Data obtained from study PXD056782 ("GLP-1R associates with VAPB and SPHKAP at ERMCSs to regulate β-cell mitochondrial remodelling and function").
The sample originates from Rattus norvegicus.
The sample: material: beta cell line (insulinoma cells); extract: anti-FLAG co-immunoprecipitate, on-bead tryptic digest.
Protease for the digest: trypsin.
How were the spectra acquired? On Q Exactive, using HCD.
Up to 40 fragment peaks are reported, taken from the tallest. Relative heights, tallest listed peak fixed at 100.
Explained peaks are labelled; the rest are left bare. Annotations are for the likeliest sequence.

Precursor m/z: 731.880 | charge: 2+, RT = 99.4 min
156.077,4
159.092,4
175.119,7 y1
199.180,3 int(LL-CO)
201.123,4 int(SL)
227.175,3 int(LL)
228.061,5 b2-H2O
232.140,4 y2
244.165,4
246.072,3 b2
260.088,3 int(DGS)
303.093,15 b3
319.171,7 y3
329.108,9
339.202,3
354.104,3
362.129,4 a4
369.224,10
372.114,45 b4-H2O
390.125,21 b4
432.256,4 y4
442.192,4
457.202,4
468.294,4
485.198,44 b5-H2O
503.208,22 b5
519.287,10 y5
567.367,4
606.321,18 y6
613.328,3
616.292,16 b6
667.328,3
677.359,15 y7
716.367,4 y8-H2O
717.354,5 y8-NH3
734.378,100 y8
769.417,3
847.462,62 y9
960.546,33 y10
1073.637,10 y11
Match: [Carbamyl]-SDGSLLLGASSLSGR
Probability: 90%
Modifications: carbamylation on the N-terminus; Formula: C59H103N19O24; Bonds covered: 13 of 14; Protein's organism: Rattus norvegicus; Residues the ladder does not order: S1-D2